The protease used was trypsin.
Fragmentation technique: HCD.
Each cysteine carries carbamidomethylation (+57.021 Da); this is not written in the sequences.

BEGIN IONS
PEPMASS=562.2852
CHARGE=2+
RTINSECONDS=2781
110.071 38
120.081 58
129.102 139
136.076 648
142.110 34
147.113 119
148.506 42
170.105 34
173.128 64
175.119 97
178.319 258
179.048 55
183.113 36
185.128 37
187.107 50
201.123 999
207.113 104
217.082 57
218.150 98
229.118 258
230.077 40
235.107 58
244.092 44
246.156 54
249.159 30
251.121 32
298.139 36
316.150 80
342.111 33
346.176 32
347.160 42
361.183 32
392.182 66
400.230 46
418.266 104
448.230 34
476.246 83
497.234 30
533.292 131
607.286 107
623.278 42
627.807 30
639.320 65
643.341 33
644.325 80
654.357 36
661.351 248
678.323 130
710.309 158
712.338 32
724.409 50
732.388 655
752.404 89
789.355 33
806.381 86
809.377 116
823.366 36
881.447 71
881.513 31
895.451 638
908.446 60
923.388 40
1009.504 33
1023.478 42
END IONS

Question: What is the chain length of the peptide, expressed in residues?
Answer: Its length is 10 residues.

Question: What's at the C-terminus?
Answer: Lysine, K.

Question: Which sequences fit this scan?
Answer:
1. DLYAQDSIAK: confident

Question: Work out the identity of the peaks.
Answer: a2 = 201.123; y7 = 732.388; immonium Y = 136.076; y8 = 895.451; b2 = 229.118; y6 = 661.351; y1-H2O = 129.102; y5 = 533.292; y1 = 147.113; y4 = 418.266; int YA-CO = 207.113; y2 = 218.150; int LYAQ = 476.246; y6-NH3 = 644.325; int DSI = 316.150; b3 = 392.182; int YA = 235.107; int QD = 244.092; int IA = 185.128; int DSI-H2O = 298.139; y8++ = 448.230; y6-H2O = 643.341

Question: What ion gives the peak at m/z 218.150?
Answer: At m/z 218.150 the ion is y2, which denotes the last 2 residues (AK), charge 1+.